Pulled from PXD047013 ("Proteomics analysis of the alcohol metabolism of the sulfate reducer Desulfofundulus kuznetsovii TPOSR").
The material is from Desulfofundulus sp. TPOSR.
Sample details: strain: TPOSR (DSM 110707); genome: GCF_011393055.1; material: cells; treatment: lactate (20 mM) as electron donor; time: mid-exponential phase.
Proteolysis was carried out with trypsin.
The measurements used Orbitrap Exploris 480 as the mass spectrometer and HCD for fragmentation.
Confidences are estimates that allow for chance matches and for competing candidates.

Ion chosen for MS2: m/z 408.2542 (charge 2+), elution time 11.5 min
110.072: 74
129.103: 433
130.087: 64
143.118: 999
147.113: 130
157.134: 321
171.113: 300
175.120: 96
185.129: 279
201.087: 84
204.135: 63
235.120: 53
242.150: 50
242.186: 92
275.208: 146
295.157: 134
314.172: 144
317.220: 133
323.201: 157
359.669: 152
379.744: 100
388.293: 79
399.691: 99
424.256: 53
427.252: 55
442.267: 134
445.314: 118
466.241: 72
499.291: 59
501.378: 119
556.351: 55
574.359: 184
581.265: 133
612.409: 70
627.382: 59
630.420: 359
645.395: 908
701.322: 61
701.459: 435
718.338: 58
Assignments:
* 147.113 = y1 +K
* 204.135 = y2 +G
* 317.220 = y3 +L
* 445.314 = y4 +K
* 574.359 = y5 +E
* 645.395 = y6 +A
* 323.201 = y6^2
* 379.744 = y7^2 +L
* 171.113 = b2 +GL
* 242.150 = b3 +A
* 499.291 = b5 +EK
* 129.103 = y1-H2O
* 130.087 = y1-NH3
* 556.351 = y5-H2O
* 627.382 = y6-H2O
* 143.118 = a2
* 157.134 = internal LA-CO
* 185.129 = internal LA
* 201.087 = internal AE
* 242.186 = internal KL
* 314.172 = internal LAE
* 442.267 = internal LAEK
Proposed sequence: GLAEKLGK
P(correct): 99%
Could also be: -
Formula: C36H66N10O11; Theoretical neutral mass: 814.4913 Da; Explained intensity: 68%; Cleavages seen: 7 of 7; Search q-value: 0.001; Neutral mass: 814.494 Da; Peptide ends: one end was not made by the enzyme; Order not fixed by the main ion series: none